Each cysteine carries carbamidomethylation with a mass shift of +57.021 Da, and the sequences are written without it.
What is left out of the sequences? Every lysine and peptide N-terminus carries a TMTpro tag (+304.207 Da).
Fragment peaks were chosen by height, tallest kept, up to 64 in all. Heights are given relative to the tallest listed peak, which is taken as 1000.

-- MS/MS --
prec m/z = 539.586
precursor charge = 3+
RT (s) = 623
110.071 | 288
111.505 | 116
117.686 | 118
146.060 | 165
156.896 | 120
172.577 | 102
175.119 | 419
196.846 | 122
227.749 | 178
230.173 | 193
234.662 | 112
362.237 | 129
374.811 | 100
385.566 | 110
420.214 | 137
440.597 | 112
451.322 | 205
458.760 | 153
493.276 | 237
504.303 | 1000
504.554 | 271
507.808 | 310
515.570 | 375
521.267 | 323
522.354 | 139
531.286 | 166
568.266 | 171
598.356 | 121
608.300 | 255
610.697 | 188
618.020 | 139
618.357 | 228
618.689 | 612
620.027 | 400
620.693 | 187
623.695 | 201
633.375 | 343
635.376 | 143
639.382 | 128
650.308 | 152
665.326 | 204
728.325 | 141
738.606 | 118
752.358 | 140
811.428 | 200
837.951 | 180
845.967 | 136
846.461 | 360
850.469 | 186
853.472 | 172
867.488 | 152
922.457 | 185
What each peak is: 175.12 y1 +R, 420.21 y4 +ASS, 521.27 y5 +T, 650.31 y6 +E, 362.24 b1 +G, 493.28 b2 +M, 608.30 b3 +D, 665.33 b4 +G, 752.36 b5 +S
Putative IDs: {"GMDGSTNETASSR": 0.90}
Molecular formula: C56[13C]7H106N18[15N]2O27S | Calculated monoisotopic mass: 1615.7433 Da | Backbone bonds with an ion: 9 of 12 | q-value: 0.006 | Protein match: RRP15-like protein (RRP15, Q9Y3B9) | Location: 216-228 | Observed mass: 1615.736 Da | Residues the ladder does not order: T6-N7, A10-S12

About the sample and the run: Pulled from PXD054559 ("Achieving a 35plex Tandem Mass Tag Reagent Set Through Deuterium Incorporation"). The sample material stems from Homo sapiens. Recorded for this sample: material: cells. Digestion was done with trypsin. Fragmentation technique: HCD.